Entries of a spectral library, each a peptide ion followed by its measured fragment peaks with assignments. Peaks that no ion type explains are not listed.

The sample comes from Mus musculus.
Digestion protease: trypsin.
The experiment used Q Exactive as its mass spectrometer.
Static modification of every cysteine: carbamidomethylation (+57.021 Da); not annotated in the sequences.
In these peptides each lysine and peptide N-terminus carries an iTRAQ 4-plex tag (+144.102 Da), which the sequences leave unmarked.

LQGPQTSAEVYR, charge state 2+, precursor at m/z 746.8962
pk 1235.598 25 = y11 | pk 1218.582 17 = y11-17 | pk 1107.545 52 = y10 | pk 1050.522 20 = y9 | pk 724.364 14 = y6 | pk 437.250 16 = y3 |
pk 386.253 18 = b2 | pk 338.183 12 = y2 | pk 321.156 14 = y2-17 | pk 258.193 29 = b1 | pk 230.199 16 = a1 | pk 175.119 52 = y1 |
pk 145.108 100 = whole tag | pk 136.075 14 = immonium Y
Confidence: 0.99

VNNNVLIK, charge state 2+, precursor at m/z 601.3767
pk 958.580 10 = y7 | pk 798.462 8 = b6 | pk 685.375 17 = b5 | pk 592.867 10 = p-17(2+) | pk 586.306 22 = b4 | pk 517.383 22 = y3 |
pk 442.204 7 = internal-NNNV | pk 404.299 27 = y2 | pk 291.215 100 = y1 | pk 244.177 9 = b1 | pk 216.182 9 = a1 | pk 145.108 48 = whole tag
Confidence: 0.99

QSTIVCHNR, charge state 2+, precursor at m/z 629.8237
pk 986.482 100 = y8 | pk 969.456 13 = y8-17 | pk 899.449 25 = y7 | pk 798.405 21 = y6 | pk 685.319 42 = y5 | pk 673.401 17 = b5 |
pk 621.314 28 = p-17(2+) | pk 586.250 29 = y4 | pk 574.333 18 = b4 | pk 569.225 20 = y4-17 | pk 461.248 17 = b3 | pk 443.237 19 = b3-18 |
pk 426.221 10 = y3 | pk 409.194 22 = y3-17 | pk 360.199 22 = b2 | pk 298.096 17 = internal-CH | pk 289.162 13 = y2 | pk 273.168 33 = b1 |
pk 272.135 16 = y2-17 | pk 252.109 12 = internal-HN | pk 245.173 23 = a1 | pk 175.119 43 = y1 | pk 145.108 47 = whole tag | pk 110.071 32 = immonium H
Confidence: 0.99

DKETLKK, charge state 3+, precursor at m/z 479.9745
pk 906.589 9 = y5 | pk 777.545 16 = y4 | pk 744.414 9 = b4-18 | pk 676.496 11 = y3 | pk 661.375 14 = b3 | pk 589.896 51 = y6(2+) |
pk 574.356 14 = b6(2+) | pk 563.412 26 = y2 | pk 473.973 24 = p-18(3+) | pk 453.797 18 = y5(2+) | pk 444.792 10 = y5-18(2+) | pk 393.600 100 = y6(3+) |
pk 389.276 32 = y4(2+) | pk 338.752 11 = y3(2+) | pk 331.192 11 = b3(2+) | pk 291.215 65 = y1 | pk 260.136 27 = b1 | pk 145.108 20 = whole tag
Confidence: 0.99